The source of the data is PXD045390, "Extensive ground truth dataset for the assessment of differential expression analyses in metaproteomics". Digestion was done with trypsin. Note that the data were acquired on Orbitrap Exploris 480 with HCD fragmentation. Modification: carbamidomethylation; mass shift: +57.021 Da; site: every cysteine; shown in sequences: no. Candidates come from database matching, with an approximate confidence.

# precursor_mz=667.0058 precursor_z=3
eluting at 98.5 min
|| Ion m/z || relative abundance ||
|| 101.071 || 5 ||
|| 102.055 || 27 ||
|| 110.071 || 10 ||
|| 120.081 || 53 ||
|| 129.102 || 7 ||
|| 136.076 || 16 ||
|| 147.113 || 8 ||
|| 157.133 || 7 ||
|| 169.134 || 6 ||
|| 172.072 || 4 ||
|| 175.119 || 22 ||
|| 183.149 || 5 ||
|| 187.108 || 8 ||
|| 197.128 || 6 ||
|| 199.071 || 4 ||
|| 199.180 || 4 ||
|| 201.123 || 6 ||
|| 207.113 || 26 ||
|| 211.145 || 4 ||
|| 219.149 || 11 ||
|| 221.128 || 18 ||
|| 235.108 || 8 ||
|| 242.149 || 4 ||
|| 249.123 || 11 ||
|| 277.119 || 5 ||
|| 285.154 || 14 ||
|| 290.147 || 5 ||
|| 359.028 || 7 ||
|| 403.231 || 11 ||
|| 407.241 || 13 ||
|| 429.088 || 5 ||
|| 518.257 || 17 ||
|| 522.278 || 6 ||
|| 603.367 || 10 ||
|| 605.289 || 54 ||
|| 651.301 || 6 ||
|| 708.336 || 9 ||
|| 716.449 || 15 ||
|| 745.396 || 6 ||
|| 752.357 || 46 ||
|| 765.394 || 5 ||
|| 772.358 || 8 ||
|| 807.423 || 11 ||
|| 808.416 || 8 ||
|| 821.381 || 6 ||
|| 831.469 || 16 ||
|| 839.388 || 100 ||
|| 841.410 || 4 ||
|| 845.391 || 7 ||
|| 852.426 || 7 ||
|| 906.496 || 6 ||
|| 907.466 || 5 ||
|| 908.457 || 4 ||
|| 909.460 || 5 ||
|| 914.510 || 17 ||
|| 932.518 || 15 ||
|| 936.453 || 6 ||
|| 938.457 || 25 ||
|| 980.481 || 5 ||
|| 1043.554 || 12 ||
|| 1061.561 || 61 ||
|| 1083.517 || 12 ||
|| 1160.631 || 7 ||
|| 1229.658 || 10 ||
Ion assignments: 175.119 = y1, 290.147 = y2, 403.231 = y3, 518.257 = y4, 605.289 = y5, 752.357 = y6, 839.388 = y7, 938.457 = y8, 407.241 = b4, 603.367 = b6, 716.449 = b7, 831.469 = b8, 932.518 = b9, 1061.561 = b10, 1160.631 = b11, 821.381 = y7-H2O, 914.510 = b9-H2O, 1043.554 = b10-H2O, 522.278 = b10-H2O^2, 1229.658 = b12-H2O, 169.134 = internal PV-CO, 187.108 = internal VS, 197.128 = internal PV, 207.113 = internal SF-CO, 235.108 = internal SF, 102.055 = E immonium, 110.071 = H immonium, 120.081 = F immonium
Interpretation: GLVHPVIDTEVSFSDIDR (high, 99%)
Mods: none
Theoretical neutral mass: 1998.0058 Da
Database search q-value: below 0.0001